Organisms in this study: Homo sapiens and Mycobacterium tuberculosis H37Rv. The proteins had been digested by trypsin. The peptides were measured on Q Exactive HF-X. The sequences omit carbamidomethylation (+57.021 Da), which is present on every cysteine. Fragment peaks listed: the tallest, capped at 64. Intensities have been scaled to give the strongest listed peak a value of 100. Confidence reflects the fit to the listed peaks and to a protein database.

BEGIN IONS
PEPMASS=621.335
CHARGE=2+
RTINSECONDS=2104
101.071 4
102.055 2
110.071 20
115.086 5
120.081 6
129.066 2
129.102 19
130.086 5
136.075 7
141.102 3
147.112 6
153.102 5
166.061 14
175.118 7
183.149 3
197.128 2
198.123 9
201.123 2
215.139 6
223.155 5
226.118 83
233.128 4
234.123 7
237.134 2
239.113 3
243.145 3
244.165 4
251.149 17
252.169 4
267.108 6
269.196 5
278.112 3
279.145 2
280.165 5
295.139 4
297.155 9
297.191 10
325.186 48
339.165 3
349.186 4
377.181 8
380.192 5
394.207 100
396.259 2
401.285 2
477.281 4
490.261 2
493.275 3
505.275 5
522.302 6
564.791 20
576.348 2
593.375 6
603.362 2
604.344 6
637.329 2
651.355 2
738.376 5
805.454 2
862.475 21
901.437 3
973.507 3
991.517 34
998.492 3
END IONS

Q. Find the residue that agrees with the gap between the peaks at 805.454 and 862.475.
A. It works out to 57.021, which fits glycine (G) (residue mass 57.021).

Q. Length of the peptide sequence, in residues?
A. Its length is 10 residues.

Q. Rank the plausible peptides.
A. IHEGFQELLR
Conf.: 0.99

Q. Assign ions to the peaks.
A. 101.071 Imm-Q, 102.055 Imm-E, 110.071 Imm-H, 120.081 Imm-F, 175.118 y1, 223.155 a2, 251.149 b2, 380.192 b3, 401.285 y3, 564.791 y9^2+, 805.454 y6, 862.475 y7, 973.507 y8-H2O, 991.517 y8

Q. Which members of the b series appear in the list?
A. b2 and b3.